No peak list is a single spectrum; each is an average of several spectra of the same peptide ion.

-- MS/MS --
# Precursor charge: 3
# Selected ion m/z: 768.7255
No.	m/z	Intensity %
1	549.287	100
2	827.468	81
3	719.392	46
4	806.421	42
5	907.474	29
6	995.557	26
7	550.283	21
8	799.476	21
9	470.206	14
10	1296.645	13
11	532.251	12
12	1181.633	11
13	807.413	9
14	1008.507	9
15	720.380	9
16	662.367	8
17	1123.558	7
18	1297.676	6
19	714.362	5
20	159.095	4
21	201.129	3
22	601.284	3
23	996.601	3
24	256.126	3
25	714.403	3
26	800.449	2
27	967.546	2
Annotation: immonium W at 159.095 | a2 at 201.129 | int(PAWD) at 470.206 | y4-NH3 at 532.251 | y4 at 549.287 | y4 13C at 550.283 | b5 at 601.284 | y5 at 662.367 | b6 at 714.362 | y6 at 719.392 | a7 at 799.476 | y7 at 806.421 | y7 13C at 807.413 | b7 at 827.468 | y8 at 907.474 | b9 at 995.557 | y9 at 1008.507 | y10 at 1123.558 | b10 at 1181.633 | b11 at 1296.645
Best hit: DITDRLLPAWDTTSGIPYNR - 0.99
Mods: none
Formula: C102H158N28O33
Theoretical neutral mass: 2303.1546 Da
Explained intensity: 94%
Backbone bonds with an ion: 11 of 19
Residues the ladder does not order: D1-R5, P8-A9, P17-R20

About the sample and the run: Organism: Zea mays. Fragmentation used: CID.